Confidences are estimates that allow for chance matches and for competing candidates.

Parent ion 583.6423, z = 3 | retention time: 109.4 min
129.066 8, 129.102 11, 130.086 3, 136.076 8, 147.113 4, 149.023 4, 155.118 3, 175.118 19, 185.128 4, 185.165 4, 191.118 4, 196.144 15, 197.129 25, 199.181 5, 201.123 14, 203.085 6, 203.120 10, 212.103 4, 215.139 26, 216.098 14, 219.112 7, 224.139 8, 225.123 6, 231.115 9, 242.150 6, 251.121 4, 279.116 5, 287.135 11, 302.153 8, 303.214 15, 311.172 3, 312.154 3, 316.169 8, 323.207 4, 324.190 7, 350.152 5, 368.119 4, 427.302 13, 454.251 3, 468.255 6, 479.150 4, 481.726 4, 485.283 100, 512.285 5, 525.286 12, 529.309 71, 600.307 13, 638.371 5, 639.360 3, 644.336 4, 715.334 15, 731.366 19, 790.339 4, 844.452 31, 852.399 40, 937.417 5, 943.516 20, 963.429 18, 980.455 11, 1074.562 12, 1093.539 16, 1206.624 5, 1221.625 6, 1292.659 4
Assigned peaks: 175.118 is y1; 485.283 is y4; 600.307 is y5; 715.334 is y6; 852.399 is y7; 980.455 is y8; 1093.539 is y9; 1206.624 is y10; 242.150 is b2; 468.255 is y4-NH3; 963.429 is y8-NH3; 481.726 is y8-H2O++; 224.139 is b2-H2O; 225.123 is b2-NH3; 323.207 is b3-H2O; 324.190 is b3-NH3; 454.251 is b4-H2O; 525.286 is b5-H2O; 638.371 is b6-H2O; 639.360 is b6-NH3; 185.128 is int(AL); 203.085 is int(MA); 203.120 is int(VM-CO); 212.103 is int(PN); 231.115 is int(VM); 302.153 is int(VMA); 311.172 is int(PNV); 316.169 is int(MAL); 368.119 is int(HDD)
Putative peptide: QLVMALLQHDDPNVR
Confidence in the match: confident, 99%
Modifications: none | Elemental formula: C75H125N23O23S | Share of listed intensity explained: 47% | Cleavages seen: 9 of 14 | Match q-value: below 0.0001 | Source protein: V-type proton ATPase subunit H (A0A5K4F3X0) | Species: Schistosoma mansoni

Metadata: Sample from Schistosoma mansoni. Protease: trypsin.